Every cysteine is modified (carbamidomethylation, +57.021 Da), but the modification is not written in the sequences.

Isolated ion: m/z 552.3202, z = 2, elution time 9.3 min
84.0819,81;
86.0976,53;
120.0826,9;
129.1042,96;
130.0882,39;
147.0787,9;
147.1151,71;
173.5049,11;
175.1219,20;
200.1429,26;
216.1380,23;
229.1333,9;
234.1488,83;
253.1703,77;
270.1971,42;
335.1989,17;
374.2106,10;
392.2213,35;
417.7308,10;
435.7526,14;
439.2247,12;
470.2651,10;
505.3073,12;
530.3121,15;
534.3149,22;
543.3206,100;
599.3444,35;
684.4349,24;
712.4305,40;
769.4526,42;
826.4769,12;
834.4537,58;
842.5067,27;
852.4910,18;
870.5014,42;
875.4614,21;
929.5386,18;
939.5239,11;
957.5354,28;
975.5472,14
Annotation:
y1 +K 147.1151
y2 +S 234.1488
y3 +T 335.1989
y4 +G 392.2213
y5 +I 505.3073
y8 +PTM 834.4537
y8²⁺ 417.7308
b2 +IR 270.1971
b5 +PTM 599.3444
b6 +I 712.4305
b7 +G 769.4526
b8 +T 870.5014
b8²⁺ 435.7526
b9 +S 957.5354
y1-H2O 129.1042
y1-NH3 130.0882
y2-H2O 216.1380
y4-H2O 374.2106
b2-NH3 253.1703
b8-H2O 852.4910
b9-H2O 939.5239
b9-H2O²⁺ 470.2651
a6 684.4349
a8 842.5067
a9 929.5386
precursor-H2O²⁺ 543.3206
imm K-NH3 84.0819
imm L/I 86.0976
ID: IRPTMIGTSK
Confidence: 0.99
Formula: C47H86N14O14S; Monoisotopic mass: 1102.6169 Da; Precursor error: +8.1 ppm; Matched intensity: 86%; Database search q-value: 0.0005; Source protein: Branched-chain-amino-acid aminotransferase, mitochondrial (BAT1, P38891); Position in protein: 160-169; Cleavage: one end was not made by the enzyme

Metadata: The sample was sourced from Saccharomyces cerevisiae. Digested with trypsin. Fragmentation technique: HCD.